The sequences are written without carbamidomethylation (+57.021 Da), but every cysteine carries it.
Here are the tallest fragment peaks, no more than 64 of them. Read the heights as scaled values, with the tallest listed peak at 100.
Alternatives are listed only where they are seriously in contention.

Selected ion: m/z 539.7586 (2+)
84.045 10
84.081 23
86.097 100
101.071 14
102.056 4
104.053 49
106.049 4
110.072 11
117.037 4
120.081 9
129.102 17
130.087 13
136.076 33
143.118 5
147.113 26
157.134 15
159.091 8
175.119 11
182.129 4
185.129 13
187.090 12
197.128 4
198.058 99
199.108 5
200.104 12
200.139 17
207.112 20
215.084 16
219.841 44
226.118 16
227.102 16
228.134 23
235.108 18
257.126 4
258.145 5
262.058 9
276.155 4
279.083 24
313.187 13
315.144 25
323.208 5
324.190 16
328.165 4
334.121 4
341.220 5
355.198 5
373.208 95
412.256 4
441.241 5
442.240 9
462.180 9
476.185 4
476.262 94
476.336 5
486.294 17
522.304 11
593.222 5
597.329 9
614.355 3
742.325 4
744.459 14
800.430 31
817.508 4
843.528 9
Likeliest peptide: MM[Oxidation]WQIPEK - about even; M[Oxidation]MWQIPEK - less likely
These differ only in where the modification sits.
Peak assignments for the leading candidate: imm E-H2O = 84.045 | imm K-NH3 = 84.081 | imm L/I = 86.097 | imm Q = 101.071 | imm E = 102.056 | imm M = 104.053 | y1-H2O = 129.102 | y1-NH3 = 130.087 | y1 = 147.113 | imm W = 159.091 | b2-CH4SO = 215.084 | y2-H2O = 258.145 | y2 = 276.155 | b2 = 279.083 | y3-H2O = 355.198 | y3 = 373.208 | int(M[Oxidation]WQ) = 462.180 | y4 = 486.294 | b4 = 593.222 | y5-NH3 = 597.329 | y5 = 614.355 | y6 = 800.430

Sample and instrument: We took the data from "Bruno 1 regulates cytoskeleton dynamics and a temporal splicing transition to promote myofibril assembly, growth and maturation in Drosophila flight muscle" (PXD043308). The sample analysed here came from Drosophila melanogaster. The sample: material: flight muscle. Proteolytic enzyme: trypsin. Which instrument and fragmentation? Q Exactive HF and HCD.